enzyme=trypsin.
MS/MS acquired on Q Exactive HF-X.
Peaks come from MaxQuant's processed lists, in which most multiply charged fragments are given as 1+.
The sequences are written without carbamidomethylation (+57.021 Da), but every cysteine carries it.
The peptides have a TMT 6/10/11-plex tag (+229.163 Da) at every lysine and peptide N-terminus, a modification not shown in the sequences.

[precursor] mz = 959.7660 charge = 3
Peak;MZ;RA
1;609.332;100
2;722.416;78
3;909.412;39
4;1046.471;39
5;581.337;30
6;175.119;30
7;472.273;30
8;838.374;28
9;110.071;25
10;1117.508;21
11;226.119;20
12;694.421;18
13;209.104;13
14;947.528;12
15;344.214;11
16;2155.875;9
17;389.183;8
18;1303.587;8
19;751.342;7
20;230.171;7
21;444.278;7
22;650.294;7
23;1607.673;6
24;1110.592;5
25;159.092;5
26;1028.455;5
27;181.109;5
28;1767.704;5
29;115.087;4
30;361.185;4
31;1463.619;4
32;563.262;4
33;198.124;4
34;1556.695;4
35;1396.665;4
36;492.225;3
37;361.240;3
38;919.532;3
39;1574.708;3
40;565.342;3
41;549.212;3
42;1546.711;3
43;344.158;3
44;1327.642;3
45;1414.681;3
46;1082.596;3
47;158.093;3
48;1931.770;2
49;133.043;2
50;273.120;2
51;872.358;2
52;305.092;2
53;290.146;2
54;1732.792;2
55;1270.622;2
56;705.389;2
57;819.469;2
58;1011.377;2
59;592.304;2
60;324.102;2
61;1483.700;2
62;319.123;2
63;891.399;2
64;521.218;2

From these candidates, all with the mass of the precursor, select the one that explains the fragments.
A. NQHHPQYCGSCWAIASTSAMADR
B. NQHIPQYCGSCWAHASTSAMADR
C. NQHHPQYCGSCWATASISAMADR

Answer: B

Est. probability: 99%
Identified fragments: 110.07 is immonium H, 133.04 is immonium C(cam), 158.09 is y1-NH3, 159.09 is immonium W, 175.12 is y1, 181.11 is AH-CO internal, 198.12 is PQ-CO internal, 209.10 is AH internal, 226.12 is PQ internal, 230.17 is tag ion, 273.12 is y2-NH3, 290.15 is y2, 305.09 is CGS internal, 324.10 is YC internal, 344.16 is y3-NH3, 344.21 is b1, 361.19 is y3, 389.18 is PQY internal, 444.28 is a2, 472.27 is b2, 492.23 is y4, 549.21 is PQYC internal, 563.26 is y5, 581.34 is a3, 592.30 is b3-NH3, 609.33 is b3, 650.29 is y6, 694.42 is a4, 705.39 is b4-NH3, 722.42 is b4, 751.34 is y7, 819.47 is b5, 838.37 is y8, 891.40 is y9-H2O, 909.41 is y9, 919.53 is a6, 947.53 is b6, 1028.46 is y10-H2O, 1046.47 is y10, 1082.60 is a7, 1110.59 is b7, 1117.51 is y11, 1270.62 is b8, 1303.59 is y12, 1327.64 is b9, 1396.67 is b10-H2O, 1414.68 is b10, 1463.62 is y13, 1546.71 is a11, 1556.70 is b11-H2O, 1574.71 is b11, 1607.67 is y15, 1767.70 is y16, 2155.88 is y19